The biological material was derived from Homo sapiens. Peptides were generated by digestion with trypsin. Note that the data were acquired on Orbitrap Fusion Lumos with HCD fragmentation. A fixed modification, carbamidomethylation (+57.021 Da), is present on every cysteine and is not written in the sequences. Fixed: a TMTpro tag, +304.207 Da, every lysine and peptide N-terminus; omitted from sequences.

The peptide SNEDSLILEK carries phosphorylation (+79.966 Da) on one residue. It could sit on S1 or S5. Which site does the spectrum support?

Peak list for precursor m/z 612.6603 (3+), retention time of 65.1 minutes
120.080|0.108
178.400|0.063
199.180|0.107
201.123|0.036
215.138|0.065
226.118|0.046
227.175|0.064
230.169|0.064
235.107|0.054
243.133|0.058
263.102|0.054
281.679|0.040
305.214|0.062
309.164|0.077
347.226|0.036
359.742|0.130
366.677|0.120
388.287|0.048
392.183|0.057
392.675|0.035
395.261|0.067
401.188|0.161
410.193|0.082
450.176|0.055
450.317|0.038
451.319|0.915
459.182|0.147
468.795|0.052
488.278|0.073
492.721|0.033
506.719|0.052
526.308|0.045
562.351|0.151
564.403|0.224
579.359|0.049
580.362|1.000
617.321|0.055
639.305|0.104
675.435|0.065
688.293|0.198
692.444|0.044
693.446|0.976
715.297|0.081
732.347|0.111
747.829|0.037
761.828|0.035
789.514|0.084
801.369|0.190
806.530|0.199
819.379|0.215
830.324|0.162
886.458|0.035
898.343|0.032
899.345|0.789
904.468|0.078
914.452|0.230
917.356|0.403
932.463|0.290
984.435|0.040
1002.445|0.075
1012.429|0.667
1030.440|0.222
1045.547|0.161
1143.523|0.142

Modification site S1, peptide S(+79.97)NEDSLILEK. The observation of b3 at 715.297 and b4 at 830.324 is consistent with S1 and inconsistent with S5.

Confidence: high
Labelled peaks: {"199.180": "int LI-CO", "201.123": "int SL", "215.138": "int LE-CO", "227.175": "int LI", "243.133": "int LE", "281.679": "y2-H2O 2+", "305.214": "intact tag", "347.226": "y3 2+", "451.319": "y1", "488.278": "b2-H3PO4", "562.351": "y2-H2O", "580.362": "y2", "617.321": "b3-H3PO4", "675.435": "y3-H2O", "693.446": "y3", "715.297": "b3", "732.347": "b4-H3PO4", "806.530": "y4", "819.379": "b5-H3PO4", "830.324": "b4", "899.345": "b5-H2O", "917.356": "b5", "932.463": "b6-H3PO4", "1002.445": "a6", "1012.429": "b6-H2O", "1030.440": "b6", "1045.547": "b7-H3PO4", "1143.523": "b7"}